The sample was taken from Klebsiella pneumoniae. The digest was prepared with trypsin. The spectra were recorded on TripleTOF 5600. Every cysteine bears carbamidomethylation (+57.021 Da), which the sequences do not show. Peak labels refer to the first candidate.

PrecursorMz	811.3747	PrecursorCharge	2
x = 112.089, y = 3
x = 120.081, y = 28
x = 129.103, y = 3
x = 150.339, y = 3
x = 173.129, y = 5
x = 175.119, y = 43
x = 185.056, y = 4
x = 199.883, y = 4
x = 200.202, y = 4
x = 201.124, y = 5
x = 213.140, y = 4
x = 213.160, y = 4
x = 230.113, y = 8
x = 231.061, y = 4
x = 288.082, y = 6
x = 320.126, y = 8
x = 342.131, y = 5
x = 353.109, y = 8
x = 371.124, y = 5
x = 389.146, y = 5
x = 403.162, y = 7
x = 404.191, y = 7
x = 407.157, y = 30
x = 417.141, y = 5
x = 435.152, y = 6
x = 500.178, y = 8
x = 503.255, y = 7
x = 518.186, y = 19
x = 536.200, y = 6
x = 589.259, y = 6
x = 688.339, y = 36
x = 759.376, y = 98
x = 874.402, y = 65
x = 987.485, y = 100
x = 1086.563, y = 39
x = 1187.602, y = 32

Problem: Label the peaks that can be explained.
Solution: 987.485 is y9 | 759.376 is y7 | 874.402 is y8 | 175.119 is y1 | 1086.563 is y10 | 688.339 is y6 | 1187.602 is y11 | 407.157 is a4 | 120.081 is immonium F | 518.186 is b5-H2O | 320.126 is N[+0.9840]GF internal | 404.191 is y3 | 503.255 is y4 | 536.200 is b5 | 435.152 is b4 | 288.082 is b3 | 201.124 is TV internal | 173.129 is TV-CO internal | 417.141 is b4-H2O | 213.160 is VL internal | 231.061 is b2

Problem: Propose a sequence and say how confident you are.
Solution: DN[+0.9840]GFTVLDAGQVNDR (near certain)

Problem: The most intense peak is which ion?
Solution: m/z: 987.485 | Ion: y9 | Description: the last 9 residues (LDAGQVNDR), charge 1+